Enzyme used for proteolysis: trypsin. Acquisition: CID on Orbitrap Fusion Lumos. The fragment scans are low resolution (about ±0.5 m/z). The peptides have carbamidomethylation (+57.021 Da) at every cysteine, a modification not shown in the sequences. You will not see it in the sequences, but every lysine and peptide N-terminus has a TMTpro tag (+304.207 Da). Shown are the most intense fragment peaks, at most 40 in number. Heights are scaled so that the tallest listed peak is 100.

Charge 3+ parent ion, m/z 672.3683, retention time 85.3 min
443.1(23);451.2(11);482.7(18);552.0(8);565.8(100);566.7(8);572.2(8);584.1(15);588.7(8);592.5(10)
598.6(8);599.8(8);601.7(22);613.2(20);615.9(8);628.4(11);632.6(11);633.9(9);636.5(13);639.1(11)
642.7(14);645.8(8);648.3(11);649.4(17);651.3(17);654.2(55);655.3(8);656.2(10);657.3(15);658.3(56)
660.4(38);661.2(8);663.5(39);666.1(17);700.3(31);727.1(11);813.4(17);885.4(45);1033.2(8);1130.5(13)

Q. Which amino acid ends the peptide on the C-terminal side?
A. Arginine, i.e. R.

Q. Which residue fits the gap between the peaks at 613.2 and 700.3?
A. The difference is 87.1, which corresponds to serine (S), residue mass 87.0.

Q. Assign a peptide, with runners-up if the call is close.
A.
1. FGFAGTPGYLSPEVLR [0.99]

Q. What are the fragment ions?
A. y(5) 613.2 | y(6) 700.3 | y(7) 813.4 | y(10) 1130.5 | y(10)^2+ 565.8 | b(3) 656.2 | b(6) 885.4 | b(9)^2+ 601.7 | b(10)^2+ 658.3 | b(10)-H2O^2+ 649.4

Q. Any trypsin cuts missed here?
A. No.